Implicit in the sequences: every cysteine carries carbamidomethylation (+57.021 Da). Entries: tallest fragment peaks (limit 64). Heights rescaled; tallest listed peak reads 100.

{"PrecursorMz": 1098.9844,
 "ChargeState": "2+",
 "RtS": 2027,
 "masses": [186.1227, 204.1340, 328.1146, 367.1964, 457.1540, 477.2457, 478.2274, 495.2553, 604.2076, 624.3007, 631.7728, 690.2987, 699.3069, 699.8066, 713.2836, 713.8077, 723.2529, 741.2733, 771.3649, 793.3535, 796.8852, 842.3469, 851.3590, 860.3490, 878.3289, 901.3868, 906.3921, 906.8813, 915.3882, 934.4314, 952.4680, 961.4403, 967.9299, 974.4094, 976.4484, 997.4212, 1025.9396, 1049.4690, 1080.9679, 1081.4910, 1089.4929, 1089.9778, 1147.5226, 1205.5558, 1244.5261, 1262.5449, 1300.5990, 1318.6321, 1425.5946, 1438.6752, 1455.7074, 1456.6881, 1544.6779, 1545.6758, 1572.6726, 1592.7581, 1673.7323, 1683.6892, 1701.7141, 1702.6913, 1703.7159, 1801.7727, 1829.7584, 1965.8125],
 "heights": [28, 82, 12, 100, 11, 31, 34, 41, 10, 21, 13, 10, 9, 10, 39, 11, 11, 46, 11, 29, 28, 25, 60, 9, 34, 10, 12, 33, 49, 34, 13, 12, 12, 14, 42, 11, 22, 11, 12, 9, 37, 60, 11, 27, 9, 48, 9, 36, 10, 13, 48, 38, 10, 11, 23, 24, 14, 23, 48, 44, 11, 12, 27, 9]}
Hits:
* EDTEEHHLRDYFEQYGK at M+1 - 90%
Modified residues: none | Backbone bonds with an ion: 12 of 16 | Neutral mass: 2195.954 Da (M+1 peak)
Assigned peaks:
m/z 186.12: y2-H2O
m/z 204.13: y2
m/z 328.11: b3-H2O
m/z 367.20: y3
m/z 457.15: b4-H2O
m/z 477.25: y4-H2O
m/z 478.23: y4-NH3
m/z 495.26: y4
m/z 604.21: b5
m/z 624.30: y5
m/z 631.77: b10++
m/z 723.25: b6-H2O
m/z 741.27: b6
m/z 771.36: y6
m/z 796.89: y12++
m/z 842.35: b13-H2O++
m/z 851.36: b13++
m/z 878.33: b7
m/z 906.39: b14-H2O++
m/z 906.88: b14-NH3++
m/z 915.39: b14++
m/z 934.43: y7
m/z 967.93: y15-NH3++
m/z 976.45: y15++
m/z 1049.47: y8
m/z 1089.49: precursor-H2O++
m/z 1089.98: precursor-NH3++
m/z 1147.52: b9
m/z 1205.56: y9
m/z 1244.53: b10-H2O
m/z 1262.54: b10
m/z 1318.63: y10
m/z 1425.59: b11
m/z 1438.68: y11-NH3
m/z 1455.71: y11
m/z 1544.68: a12
m/z 1545.68: a12 iso1
m/z 1572.67: b12
m/z 1592.76: y12
m/z 1683.69: b13-H2O
m/z 1701.71: b13
m/z 1801.77: a14
m/z 1829.76: b14

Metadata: The biological material was derived from Homo sapiens. Sample conditions: strain: UM-UC-3; material: cultured cells; genotype: empty vector control; health: urothelial carcinoma; medium: DMEM GlutaMAX with 10% fetal calf serum. Digested with trypsin. Spectra were acquired by HCD fragmentation; the instrument was Q Exactive.